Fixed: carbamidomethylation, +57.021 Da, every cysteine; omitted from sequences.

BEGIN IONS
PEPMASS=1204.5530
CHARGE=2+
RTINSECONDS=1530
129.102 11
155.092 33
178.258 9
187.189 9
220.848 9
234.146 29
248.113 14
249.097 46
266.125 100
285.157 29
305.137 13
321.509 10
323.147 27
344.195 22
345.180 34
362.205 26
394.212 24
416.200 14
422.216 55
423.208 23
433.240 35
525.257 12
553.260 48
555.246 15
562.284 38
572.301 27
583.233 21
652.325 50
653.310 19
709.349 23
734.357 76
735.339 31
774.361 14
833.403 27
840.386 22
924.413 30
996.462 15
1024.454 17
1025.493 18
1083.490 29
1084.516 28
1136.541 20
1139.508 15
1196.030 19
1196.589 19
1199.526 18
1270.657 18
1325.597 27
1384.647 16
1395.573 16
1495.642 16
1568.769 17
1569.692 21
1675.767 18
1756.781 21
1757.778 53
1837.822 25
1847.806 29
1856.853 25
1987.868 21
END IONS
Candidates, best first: none found

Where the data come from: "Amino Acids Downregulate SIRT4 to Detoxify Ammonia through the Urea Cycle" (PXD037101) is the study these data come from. The sample was sourced from Mus musculus. The protein sample was treated with trypsin for digestion. Fragmentation was carried out by HCD, with Orbitrap Fusion Lumos as the instrument.